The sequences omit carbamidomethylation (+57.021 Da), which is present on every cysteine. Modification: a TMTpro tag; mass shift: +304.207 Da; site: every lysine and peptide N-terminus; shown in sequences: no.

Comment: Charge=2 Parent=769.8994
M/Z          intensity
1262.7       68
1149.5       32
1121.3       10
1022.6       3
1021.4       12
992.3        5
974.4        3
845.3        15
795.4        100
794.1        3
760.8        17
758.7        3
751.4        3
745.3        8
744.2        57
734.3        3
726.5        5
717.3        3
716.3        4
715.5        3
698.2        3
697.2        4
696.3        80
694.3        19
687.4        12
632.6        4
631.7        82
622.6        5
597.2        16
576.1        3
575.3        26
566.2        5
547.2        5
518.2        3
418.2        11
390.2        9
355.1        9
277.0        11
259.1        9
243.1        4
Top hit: IEFTPEQIEE (prob. 99%)
Modifications: only the fixed ones
Matched intensity: 59%
Bond coverage: 7 of 9
Taxon: Homo sapiens
Cleavage: one end was not made by the enzyme
Order taken from the database: P5-E6
Labelled peaks: 259.1: y2-H2O | 277.0: y2 | 390.2: a1 or y3 | 418.2: b1 | 518.2: y4 | 547.2: b2 | 694.3: b3 | 744.2: y6 | 745.3: y6 isotope | 760.8: precursor-H2O^2 | 795.4: b4 | 845.3: y7 | 974.4: y8-H2O | 992.3: y8 | 1021.4: b6 | 1022.6: b6 isotope | 1121.3: y9 | 1149.5: b7 | 1262.7: b8

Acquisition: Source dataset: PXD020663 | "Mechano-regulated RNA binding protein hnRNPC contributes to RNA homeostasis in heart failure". This sample is of Homo sapiens origin. The digesting enzyme was trypsin. The spectra come from Orbitrap Fusion Lumos, and fragmentation was by CID. The fragment scans are low resolution (about ±0.5 m/z).